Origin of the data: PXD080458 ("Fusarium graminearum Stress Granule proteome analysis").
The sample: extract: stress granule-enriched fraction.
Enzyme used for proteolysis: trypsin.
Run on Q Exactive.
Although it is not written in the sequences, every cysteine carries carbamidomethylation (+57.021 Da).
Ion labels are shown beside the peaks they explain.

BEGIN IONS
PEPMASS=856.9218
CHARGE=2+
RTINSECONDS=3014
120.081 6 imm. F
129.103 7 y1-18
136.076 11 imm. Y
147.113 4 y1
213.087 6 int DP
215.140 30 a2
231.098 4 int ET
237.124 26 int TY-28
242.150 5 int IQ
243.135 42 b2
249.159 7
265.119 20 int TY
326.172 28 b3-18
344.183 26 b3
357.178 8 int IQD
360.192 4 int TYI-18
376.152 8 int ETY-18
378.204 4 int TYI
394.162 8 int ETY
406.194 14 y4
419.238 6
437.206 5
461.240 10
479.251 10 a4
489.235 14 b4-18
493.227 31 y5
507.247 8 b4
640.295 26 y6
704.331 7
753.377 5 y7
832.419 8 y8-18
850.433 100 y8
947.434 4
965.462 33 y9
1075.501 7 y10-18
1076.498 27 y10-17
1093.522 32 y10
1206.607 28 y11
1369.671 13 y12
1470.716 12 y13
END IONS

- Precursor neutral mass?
  It comes to 1711.829 Da, via (m/z − 1.00728) × 2.

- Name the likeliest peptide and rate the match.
  IETYIQDPLFSGSDK - very strong

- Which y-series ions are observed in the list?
  y1, y4, y5, y6, y7, y8, y9, y10, y11, y12 and y13.